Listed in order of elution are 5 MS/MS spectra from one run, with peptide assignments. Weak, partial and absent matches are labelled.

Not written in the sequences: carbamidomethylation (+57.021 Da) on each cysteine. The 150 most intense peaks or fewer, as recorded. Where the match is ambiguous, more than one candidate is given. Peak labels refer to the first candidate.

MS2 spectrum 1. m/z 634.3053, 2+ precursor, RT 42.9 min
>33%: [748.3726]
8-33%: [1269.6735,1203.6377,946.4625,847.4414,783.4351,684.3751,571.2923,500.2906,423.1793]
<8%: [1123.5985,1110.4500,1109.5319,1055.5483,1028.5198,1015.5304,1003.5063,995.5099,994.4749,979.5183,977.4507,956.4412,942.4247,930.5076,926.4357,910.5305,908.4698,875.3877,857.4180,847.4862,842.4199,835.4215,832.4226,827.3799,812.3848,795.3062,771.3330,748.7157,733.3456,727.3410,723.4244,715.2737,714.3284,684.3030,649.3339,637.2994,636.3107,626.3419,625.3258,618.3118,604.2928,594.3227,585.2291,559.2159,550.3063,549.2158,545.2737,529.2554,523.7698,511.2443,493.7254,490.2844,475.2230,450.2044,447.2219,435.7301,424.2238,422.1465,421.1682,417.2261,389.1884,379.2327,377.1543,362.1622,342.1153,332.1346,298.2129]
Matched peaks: none
Call: no peptide assigned

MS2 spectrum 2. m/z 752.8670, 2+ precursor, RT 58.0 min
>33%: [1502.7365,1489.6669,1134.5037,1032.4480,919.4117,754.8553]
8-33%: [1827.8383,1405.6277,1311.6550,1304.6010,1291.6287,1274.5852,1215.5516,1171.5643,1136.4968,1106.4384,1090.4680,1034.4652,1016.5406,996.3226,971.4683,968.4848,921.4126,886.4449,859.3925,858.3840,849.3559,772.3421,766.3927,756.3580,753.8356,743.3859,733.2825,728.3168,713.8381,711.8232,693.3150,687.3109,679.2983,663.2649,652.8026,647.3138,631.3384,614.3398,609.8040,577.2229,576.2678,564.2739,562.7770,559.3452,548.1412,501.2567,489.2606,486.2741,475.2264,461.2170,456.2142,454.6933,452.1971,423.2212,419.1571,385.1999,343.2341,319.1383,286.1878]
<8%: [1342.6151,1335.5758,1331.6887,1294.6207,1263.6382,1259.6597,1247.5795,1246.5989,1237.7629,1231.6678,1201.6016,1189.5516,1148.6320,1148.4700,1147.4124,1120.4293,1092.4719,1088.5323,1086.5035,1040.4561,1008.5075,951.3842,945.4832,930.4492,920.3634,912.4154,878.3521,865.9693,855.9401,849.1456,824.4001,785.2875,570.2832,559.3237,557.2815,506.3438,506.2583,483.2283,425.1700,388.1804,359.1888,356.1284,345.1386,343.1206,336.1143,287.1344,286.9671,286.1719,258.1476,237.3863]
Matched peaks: none
Call: no reliable match

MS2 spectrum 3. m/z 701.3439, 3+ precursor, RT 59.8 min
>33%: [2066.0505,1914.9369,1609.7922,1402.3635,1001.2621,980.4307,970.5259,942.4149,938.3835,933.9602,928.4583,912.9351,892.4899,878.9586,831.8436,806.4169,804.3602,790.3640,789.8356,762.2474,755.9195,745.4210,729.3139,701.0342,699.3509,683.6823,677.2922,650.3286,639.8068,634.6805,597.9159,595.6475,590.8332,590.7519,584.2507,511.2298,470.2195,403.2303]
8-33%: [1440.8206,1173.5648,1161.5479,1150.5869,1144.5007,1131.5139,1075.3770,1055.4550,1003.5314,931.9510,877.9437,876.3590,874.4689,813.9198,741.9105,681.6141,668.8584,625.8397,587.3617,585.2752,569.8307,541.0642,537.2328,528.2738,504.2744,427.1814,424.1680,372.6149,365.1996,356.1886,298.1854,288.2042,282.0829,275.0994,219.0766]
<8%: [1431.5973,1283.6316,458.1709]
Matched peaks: none
Call: not identified

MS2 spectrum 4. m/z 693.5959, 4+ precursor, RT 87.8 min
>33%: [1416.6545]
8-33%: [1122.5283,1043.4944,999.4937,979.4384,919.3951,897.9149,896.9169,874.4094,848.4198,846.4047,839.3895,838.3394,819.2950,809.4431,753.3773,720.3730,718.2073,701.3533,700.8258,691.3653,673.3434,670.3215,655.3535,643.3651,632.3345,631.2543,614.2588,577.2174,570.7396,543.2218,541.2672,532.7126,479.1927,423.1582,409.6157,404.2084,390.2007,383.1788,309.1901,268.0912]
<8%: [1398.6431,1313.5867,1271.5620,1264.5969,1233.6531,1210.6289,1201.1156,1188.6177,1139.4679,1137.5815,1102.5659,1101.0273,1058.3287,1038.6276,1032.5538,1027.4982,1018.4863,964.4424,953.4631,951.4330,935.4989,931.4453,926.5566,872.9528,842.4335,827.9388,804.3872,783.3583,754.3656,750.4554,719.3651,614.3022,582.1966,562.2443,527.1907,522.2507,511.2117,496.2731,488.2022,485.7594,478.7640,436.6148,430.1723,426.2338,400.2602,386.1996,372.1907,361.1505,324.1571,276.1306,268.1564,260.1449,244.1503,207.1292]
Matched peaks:
mz,ion
404.2084,y3
541.2672,y4
1416.6545,y12
896.9169,y16 2+
953.4631,y17 2+
719.3651,b7
1137.5815,b11
386.1996,y3-H2O
485.7594,y8-NH3 2+
1398.6431,y12-H2O
1018.4863,y18-NH3 2+
426.2338,b5-H2O
701.3533,b7-H2O
848.4198,b8-H2O
276.1306,int. GAF
543.2218,int. PGCDI
Call: TVATAQFFITGAFPGCDIPVHHQEK
Conf.: very likely

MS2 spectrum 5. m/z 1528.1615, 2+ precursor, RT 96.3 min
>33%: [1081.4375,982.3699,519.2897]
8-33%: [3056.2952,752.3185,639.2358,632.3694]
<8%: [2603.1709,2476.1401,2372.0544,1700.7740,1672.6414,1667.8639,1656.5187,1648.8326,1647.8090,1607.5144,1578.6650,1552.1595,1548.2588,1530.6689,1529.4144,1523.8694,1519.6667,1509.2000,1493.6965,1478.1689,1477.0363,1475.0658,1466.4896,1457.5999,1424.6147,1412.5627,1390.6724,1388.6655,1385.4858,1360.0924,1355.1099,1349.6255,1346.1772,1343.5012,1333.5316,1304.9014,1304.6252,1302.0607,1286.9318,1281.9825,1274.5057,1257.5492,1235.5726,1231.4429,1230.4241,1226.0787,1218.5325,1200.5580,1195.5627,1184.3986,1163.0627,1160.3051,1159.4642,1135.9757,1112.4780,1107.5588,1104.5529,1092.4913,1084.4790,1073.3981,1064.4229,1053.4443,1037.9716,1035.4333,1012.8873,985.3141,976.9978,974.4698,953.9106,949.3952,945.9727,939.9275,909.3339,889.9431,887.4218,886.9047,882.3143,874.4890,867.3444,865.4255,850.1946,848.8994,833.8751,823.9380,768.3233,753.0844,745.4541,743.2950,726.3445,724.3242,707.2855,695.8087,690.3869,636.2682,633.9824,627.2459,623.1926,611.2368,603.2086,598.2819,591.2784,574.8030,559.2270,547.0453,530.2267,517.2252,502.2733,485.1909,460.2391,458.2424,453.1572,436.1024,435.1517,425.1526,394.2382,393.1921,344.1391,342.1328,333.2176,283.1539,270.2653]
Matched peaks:
mz,ion
519.2897,y4
632.3694,y5
745.4541,y6
874.4890,y7
1104.5529,y9
453.1572,b4
639.2358,b5
752.3185,b6
867.3444,b7
982.3699,b8
1081.4375,b9
435.1517,b4-H2O
611.2368,a5
724.3242,a6
1053.4443,a9
Call: (pyro)-QPEDWLDDVPGDDIEDEDDEIIWVSK
Conf.: very likely

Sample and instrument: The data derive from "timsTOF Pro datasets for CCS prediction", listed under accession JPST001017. The biological source of the sample is Escherichia coli. Tryptic digest of Escherichia coli proteins was fractionated by strong cation exchange (SCX) StageTips and measured on a trapped ion mobility instrument. The data serve to test a model that predicts peptide collision cross section (CCS) values. Sample details: run type: fraction series; extract: tryptic digest, SCX StageTip fractionation; fraction: SCX fraction 1. Enzymatic digestion was performed using trypsin. Run on timsTOF Pro.